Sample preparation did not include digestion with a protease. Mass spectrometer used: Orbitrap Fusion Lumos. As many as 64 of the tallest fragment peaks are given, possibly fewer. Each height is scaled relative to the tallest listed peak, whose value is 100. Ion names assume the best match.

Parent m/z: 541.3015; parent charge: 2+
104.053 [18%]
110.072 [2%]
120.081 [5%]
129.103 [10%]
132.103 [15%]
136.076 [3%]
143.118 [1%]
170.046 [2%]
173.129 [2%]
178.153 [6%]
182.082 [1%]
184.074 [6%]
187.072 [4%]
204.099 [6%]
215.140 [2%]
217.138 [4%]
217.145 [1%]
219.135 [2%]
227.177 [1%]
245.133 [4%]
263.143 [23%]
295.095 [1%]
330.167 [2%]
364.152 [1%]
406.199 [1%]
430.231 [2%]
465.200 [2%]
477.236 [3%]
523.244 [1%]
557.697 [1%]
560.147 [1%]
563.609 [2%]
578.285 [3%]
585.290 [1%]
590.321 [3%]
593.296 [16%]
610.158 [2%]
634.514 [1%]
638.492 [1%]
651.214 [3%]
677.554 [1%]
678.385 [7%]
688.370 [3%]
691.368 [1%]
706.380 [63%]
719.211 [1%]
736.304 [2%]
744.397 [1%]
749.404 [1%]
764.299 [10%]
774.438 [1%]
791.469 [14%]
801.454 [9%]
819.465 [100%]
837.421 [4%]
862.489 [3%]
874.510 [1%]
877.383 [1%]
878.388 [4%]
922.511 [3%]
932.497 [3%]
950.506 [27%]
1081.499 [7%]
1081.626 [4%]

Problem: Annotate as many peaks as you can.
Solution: 819.465 b7+, 706.380 b6+, 950.506 b8+, 263.143 y2+, 104.053 immonium M, 593.296 b5+, 132.103 y1+, 791.469 a7+, 801.454 b7-H2O+, 678.385 a6+, 245.133 y2-H2O+, 932.497 b8-H2O+, 477.236 internal AEYI, 688.370 b6-H2O+, 922.511 a8+, 136.076 immonium Y, 465.200 internal TAEY, 430.231 b4+, 364.152 internal AEY, 227.177 internal IL, 406.199 internal EYI

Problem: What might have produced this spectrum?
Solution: KTAEYILML (confidence 99%)

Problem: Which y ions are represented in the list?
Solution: y1 and y2.

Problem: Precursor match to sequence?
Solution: The mass error is -0.4 ppm, as the calculated m/z is 541.3017.

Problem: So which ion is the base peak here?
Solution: That peak, m/z 819.465, is b7+: the first 7 residues (KTAEYIL), charge 1+.